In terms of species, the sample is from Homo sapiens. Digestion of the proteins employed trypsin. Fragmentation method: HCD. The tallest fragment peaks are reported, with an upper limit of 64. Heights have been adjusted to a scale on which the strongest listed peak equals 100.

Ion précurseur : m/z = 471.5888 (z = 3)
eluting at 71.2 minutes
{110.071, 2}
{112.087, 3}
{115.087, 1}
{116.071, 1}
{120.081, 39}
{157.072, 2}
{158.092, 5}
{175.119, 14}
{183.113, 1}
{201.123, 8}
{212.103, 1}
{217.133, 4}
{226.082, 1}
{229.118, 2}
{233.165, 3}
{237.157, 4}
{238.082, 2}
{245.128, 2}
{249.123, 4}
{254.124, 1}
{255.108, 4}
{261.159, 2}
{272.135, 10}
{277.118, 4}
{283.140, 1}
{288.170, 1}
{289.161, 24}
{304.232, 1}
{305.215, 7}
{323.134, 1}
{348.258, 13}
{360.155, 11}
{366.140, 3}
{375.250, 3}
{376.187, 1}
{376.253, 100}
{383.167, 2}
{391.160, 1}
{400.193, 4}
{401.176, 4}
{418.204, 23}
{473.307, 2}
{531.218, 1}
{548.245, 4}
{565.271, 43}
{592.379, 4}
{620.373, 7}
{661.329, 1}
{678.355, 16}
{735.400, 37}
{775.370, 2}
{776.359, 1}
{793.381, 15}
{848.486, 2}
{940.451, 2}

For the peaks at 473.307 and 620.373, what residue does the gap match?
The gap comes to 147.066. The residue that fits is phenylalanine (F), residue mass 147.068.

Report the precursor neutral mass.
1411.745 Da, calculated as (m/z − 1.00728) × 3.

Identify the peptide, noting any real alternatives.
(tmtpro)-APFDLFENR
ID confidence: 99%

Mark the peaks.
175.12 is y1, 289.16 is y2, 418.20 is y3, 565.27 is y4, 283.14 is y4 2+, 678.36 is y5, 793.38 is y6, 940.45 is y7, 376.25 is b1, 473.31 is b2, 620.37 is b3, 735.40 is b4, 848.49 is b5, 158.09 is y1-NH3, 272.14 is y2-NH3, 400.19 is y3-H2O, 401.18 is y3-NH3, 548.25 is y4-NH3, 661.33 is y5-NH3, 775.37 is y6-H2O, 776.36 is y6-NH3, 348.26 is a1, 592.38 is a3, 201.12 is internal-DL-CO, 217.13 is internal-PF-CO, 229.12 is internal-DL, 233.17 is internal-LF-CO, 245.13 is internal-PF, 249.12 is internal-FE-CO, 261.16 is internal-LF, 277.12 is internal-FE, 360.16 is internal-PFD, 376.19 is internal-FDL, 391.16 is internal-FEN, 112.09 is imm R-NH3, 120.08 is imm F, 305.22 is whole tag

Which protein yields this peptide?
Heat shock protein HSP 90-alpha (HSP90AA1, P07900), residues 347 to 355.